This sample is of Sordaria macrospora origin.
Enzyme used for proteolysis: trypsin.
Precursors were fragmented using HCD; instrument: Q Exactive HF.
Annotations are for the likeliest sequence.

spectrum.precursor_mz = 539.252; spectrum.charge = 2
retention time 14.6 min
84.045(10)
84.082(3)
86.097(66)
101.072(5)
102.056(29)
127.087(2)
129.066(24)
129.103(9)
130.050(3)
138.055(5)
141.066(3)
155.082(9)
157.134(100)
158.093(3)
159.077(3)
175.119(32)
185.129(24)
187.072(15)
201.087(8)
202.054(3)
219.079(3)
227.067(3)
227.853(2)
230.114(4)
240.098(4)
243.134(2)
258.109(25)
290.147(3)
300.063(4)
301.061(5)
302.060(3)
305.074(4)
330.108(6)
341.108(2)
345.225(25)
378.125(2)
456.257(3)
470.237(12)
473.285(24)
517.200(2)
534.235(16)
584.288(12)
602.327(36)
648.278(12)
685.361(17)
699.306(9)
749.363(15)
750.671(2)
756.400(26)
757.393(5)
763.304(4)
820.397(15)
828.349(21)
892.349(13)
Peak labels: 86.097 is imm L/I, 602.327 is y5, 175.119 is y1, 102.056 is imm E, 756.400 is y7-CH4SO, 345.225 is y3, 258.109 is b3, 473.285 is y4, 129.066 is b2, 685.361 is y6-CH4SO, 749.363 is y6, 187.072 is GE internal, 820.397 is y7, 84.045 is imm E-H2O, 201.087 is EA internal, 101.072 is a2, 230.114 is a3, 240.098 is b3-H2O, 219.079 is AM[Oxidation] internal, 159.077 is GE-CO internal, 456.257 is y4-NH3, 158.093 is y1-NH3
Shortlist: {"AGEAM[Oxidation]EQGLR": 0.90}
PTMs: oxidation on M5
From protein: uracil phosphoribosyltransferase (SMACR_07016, A0A8S8ZFL1)
Location: 114-123
Organism: Sordaria macrospora
Order taken from the database: A1-G2, G8-L9
Probably mixed in: AIEDNPM[Oxidation]DR, charge 2, m/z 538.74; its peaks: 185.129 is b2, 290.147 is y2, 534.235 is y4, 648.278 is y5, 763.304 is y6, 892.349 is y7